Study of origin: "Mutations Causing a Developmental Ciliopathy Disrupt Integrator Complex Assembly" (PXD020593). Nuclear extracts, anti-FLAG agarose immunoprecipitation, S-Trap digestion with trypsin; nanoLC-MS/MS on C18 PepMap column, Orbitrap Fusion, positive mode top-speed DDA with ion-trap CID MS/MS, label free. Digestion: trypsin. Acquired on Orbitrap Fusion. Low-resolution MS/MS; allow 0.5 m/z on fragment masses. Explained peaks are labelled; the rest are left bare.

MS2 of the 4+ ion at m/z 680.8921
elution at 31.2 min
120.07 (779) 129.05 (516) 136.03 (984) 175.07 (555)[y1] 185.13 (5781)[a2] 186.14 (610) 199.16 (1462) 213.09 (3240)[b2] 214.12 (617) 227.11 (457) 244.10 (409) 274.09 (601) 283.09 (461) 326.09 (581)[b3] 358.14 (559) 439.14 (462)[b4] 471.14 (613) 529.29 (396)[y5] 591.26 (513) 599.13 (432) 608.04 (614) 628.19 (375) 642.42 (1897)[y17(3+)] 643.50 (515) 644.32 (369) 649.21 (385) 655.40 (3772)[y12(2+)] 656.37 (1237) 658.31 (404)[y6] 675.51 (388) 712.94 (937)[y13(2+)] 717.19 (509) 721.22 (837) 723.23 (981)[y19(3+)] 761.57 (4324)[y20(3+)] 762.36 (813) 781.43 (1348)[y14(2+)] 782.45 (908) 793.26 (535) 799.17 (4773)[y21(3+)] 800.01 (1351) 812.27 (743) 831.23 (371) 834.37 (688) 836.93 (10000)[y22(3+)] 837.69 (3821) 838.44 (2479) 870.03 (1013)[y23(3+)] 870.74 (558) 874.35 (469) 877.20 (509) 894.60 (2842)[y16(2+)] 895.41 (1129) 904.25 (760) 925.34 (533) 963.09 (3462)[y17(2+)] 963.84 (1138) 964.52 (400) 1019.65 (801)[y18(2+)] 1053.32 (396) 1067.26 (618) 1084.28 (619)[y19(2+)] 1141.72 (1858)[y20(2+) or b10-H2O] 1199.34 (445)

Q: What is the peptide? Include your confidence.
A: LVIIDEIHLLHDERGPVLEALVAR - very high, 99%

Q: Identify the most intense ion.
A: mz=836.93; ion=y22(3+); description=the last 22 residues (IIDEIHLLHDERGPVLEALVAR), charge 3+

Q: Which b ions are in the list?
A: b2, b3 and b4.

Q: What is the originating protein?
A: U5 small nuclear ribonucleoprotein 200 kDa helicase (Brr2, Q9VUV9, Drosophila melanogaster), residues 611 to 634.

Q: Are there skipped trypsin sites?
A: 1 left uncut: after R14.